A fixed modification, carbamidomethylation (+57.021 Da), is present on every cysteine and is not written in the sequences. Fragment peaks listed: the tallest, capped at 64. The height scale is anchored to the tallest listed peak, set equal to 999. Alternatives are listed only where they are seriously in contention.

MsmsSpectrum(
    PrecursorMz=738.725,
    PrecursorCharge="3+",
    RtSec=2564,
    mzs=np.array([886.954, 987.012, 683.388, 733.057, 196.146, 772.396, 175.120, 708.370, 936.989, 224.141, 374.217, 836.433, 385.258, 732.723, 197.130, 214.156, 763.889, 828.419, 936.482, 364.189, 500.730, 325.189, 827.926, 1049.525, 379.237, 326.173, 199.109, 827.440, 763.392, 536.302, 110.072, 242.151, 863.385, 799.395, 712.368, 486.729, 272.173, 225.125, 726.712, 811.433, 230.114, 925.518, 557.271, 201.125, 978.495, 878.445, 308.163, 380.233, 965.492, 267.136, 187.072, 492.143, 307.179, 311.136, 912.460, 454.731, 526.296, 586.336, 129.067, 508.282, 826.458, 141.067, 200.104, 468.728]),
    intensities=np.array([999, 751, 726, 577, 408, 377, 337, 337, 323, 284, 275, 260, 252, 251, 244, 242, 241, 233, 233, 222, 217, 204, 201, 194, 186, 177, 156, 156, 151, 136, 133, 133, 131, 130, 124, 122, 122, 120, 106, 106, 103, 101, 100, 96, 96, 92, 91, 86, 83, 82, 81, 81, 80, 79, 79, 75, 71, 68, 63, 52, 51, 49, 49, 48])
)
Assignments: 536.30 y9^2+; 708.37 y12^2+ +SQE; 772.40 y13^2+ +Q; 836.43 y14^2+ +Q; 886.95 y15^2+ +T; 936.48 y16^2+ +V; 987.01 y17^2+ +T; 242.15 b2 +QL; 826.46 y7-17; 763.39 y13-18^2+; 763.89 y13-17^2+; 827.44 y14-18^2+; 827.93 y14-17^2+; 878.45 y15-17^2+; 978.50 y17-17^2+; 224.14 b2-18; 225.13 b2-17; 325.19 b3-18; 326.17 b3-17; 526.30 b5-17; 214.16 a2; 732.72 precursor-18^3+; 733.06 precursor-17^3+; 936.99 y16^2+ 13C
Best candidate: QLTVTQQSQEEVARVKEQL
Match probability: 90%
Chemical formula: C93H160N28O34
Cleavages seen: 7 of 18
Taxon: Homo sapiens
Order not fixed by the main ion series: Q1-L2, S8-E10, E11-L19

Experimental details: The sample analysed here came from Homo sapiens. The peptide ions were fragmented by HCD.